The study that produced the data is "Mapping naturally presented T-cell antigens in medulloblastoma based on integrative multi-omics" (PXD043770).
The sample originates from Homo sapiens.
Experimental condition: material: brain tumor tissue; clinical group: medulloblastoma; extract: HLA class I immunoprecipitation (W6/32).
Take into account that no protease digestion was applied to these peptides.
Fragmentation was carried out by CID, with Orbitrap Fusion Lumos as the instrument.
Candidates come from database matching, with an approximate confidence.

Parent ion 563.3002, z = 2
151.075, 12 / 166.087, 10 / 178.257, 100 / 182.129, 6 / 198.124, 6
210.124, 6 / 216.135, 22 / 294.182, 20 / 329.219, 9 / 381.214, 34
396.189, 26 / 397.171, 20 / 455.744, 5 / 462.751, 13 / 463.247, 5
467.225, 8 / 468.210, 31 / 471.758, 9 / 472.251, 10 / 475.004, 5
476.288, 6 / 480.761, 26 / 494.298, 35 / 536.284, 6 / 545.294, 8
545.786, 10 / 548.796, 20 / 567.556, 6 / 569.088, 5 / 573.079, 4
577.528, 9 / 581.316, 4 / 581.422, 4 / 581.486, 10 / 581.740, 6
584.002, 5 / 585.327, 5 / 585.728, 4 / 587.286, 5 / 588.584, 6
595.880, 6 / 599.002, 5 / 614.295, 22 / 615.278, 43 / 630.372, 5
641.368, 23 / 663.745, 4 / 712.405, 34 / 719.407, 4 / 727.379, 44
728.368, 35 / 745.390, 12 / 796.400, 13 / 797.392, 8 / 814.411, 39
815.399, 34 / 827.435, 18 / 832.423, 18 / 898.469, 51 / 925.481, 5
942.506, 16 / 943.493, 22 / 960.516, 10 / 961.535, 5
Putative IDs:
1) QVADAFLSKF: high
Mods: none
Calculated monoisotopic mass: 1124.5866 Da
Precursor mass error: -0.7 ppm
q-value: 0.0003
Source protein: Conserved oligomeric Golgi complex subunit 6 (COG6, Q9Y2V7)
Taxon: Homo sapiens
Neutral mass: 1124.586 Da
Order not shown by the fragments: Q1-V2
Ions assigned:
151.075, 12 = unassigned / 166.087, 10 = y1 / 178.257, 100 = unassigned / 182.129, 6 = unassigned / 198.124, 6 = int. SK-18
210.124, 6 = b2-18 / 216.135, 22 = int. SK / 294.182, 20 = y2 / 329.219, 9 = int. LSK / 381.214, 34 = y3
396.189, 26 = b4-18 / 397.171, 20 = b4-17 / 455.744, 5 = unassigned / 462.751, 13 = unassigned / 463.247, 5 = unassigned
467.225, 8 = b5-18 / 468.210, 31 = b5-17 / 471.758, 9 = b9-18^2+ / 472.251, 10 = b9-17^2+ / 475.004, 5 = unassigned
476.288, 6 = y4-18 / 480.761, 26 = b9^2+ / 494.298, 35 = y4 / 536.284, 6 = unassigned / 545.294, 8 = unassigned
545.786, 10 = unassigned / 548.796, 20 = unassigned / 567.556, 6 = unassigned / 569.088, 5 = unassigned / 573.079, 4 = unassigned
577.528, 9 = unassigned / 581.316, 4 = unassigned / 581.422, 4 = unassigned / 581.486, 10 = unassigned / 581.740, 6 = unassigned
584.002, 5 = unassigned / 585.327, 5 = unassigned / 585.728, 4 = unassigned / 587.286, 5 = unassigned / 588.584, 6 = unassigned
595.880, 6 = unassigned / 599.002, 5 = unassigned / 614.295, 22 = b6-18 / 615.278, 43 = b6-17 / 630.372, 5 = unassigned
641.368, 23 = y5 / 663.745, 4 = unassigned / 712.405, 34 = y6 / 719.407, 4 = unassigned / 727.379, 44 = b7-18
728.368, 35 = b7-17 / 745.390, 12 = b7 / 796.400, 13 = unassigned / 797.392, 8 = unassigned / 814.411, 39 = b8-18
815.399, 34 = b8-17 / 827.435, 18 = y7 / 832.423, 18 = b8 / 898.469, 51 = y8 / 925.481, 5 = unassigned
942.506, 16 = b9-18 / 943.493, 22 = b9-17 / 960.516, 10 = b9 / 961.535, 5 = unassigned